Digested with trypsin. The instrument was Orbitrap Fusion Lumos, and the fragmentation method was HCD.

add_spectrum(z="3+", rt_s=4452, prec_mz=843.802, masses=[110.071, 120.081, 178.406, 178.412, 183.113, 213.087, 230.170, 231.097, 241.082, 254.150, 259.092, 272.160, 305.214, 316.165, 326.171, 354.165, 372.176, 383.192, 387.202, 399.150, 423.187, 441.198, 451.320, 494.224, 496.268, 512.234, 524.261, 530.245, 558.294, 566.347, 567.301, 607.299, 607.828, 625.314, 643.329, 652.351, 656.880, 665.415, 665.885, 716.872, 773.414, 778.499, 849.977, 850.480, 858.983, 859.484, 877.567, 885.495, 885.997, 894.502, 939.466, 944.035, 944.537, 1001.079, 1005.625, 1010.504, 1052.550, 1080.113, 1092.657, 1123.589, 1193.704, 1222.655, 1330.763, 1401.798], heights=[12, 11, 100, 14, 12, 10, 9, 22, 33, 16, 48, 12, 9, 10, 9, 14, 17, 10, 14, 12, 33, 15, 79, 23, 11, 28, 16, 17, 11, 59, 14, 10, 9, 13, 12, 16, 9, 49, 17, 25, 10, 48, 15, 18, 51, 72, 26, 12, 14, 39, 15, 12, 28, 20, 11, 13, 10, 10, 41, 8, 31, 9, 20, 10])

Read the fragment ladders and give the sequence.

The precursor ion at m/z 843.802 carries charge 3+, so its neutral mass is 2528.384 Da.

Take water plus a proton (19.018) as the start and read the y series from the C-terminus:
y1 451.320: +432.302 = K(+304.21)
y2 566.347: +115.027 = D
y3 665.415: +99.068 = V
y4 778.499: +113.084 = L/I
y5 877.567: +99.068 = V
y6 1005.625: +128.058 = Q
y7 1092.657: +87.032 = S
y8 1193.704: +101.047 = T
y9 1330.763: +137.059 = H
y10 1401.798: +71.035 = A
The gap from the last y ion to the whole peptide (MH+) is 1127.59, which corresponds to an unassigned stretch

b ladder (N-terminus first), start = proton (1.007):
b2 259.092: +258.085 = tentatively E + E
b3 372.176: +113.084 = L/I
b5 530.245: +158.069 = a gap that may be A + S, or G + T (this step gives no order)
b6 643.329: +113.084 = L/I

Given the precursor mass, the b ion at 643.329 and the y ion at 1401.798 break bonds that are 485.27 apart: an unassigned stretch

Result: (258.085 Da)L(158.069 Da)L(485.27 Da)AHTSQVLVDK[TMTpro], incomplete where a mass is shown. Leu and Ile weigh the same, so both are written L.

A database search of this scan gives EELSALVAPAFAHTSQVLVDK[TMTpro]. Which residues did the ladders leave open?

EE weighs 258.085, for the gap of 258.085.
SA weighs 158.069, for the gap of 158.069.
VAPAF weighs 485.264, for the gap of 485.27.
Its calculated mass is 2528.381 Da, and the precursor gives 2528.384.

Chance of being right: 0.99
Explained peaks: 451.32 [y1], 566.35 [y2], 665.42 [y3], 778.50 [y4], 877.57 [y5], 1005.63 [y6], 1092.66 [y7], 1193.70 [y8], 1330.76 [y9], 665.89 [y9^2], 1401.80 [y10], 858.98 [y13^2], 894.50 [y14^2], 944.04 [y15^2], 259.09 [b2], 372.18 [b3], 530.25 [b5], 643.33 [b6], 656.88 [y9-H2O^2], 849.98 [y13-H2O^2], 885.50 [y14-H2O^2], 241.08 [b2-H2O], 354.17 [b3-H2O], 441.20 [b4-H2O], 512.23 [b5-H2O], 625.31 [b6-H2O], 231.10 [a2], 254.15 [int(LSA-H2O)], 272.16 [int(LSA)], 316.17 [int(PAF)], 387.20 [int(APAF)], 524.26 [int(PAFAH)], 110.07 [imm. H], 120.08 [imm. F], 305.21 [cleaved tag], 850.48 [y13-H2O^2 iso1], 859.48 [y13^2 iso1], 886.00 [y14-H2O^2 iso1], 944.54 [y15^2 iso1]